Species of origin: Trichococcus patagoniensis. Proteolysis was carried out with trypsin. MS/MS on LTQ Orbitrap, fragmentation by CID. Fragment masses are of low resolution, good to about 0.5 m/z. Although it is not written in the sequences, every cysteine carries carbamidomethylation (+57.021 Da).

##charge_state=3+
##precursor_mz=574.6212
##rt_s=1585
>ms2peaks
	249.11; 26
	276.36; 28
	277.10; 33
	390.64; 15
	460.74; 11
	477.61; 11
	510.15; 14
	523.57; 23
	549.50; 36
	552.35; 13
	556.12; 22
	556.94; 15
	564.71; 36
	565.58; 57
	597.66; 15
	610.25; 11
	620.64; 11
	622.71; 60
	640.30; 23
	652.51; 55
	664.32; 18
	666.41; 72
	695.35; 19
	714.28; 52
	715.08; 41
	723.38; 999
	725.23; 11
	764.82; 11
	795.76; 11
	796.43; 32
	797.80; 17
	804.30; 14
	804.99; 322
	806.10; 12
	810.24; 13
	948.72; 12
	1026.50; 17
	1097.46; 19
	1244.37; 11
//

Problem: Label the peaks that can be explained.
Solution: 249.11 is a2; 277.10 is b2; 549.50 is y10^2; 622.71 is y11^2; 652.51 is b11^2; 666.41 is y12^2; 714.28 is y13-H2O^2; 723.38 is y13^2; 804.99 is y14^2; 1026.50 is y9; 1097.46 is y10

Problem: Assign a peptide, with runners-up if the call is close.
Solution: IYNSFADSEIYSGKK (very high)

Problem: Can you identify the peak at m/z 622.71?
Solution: Assignment for m/z 622.71: y11^2, i.e. the last 11 residues (FADSEIYSGKK), charge 2+.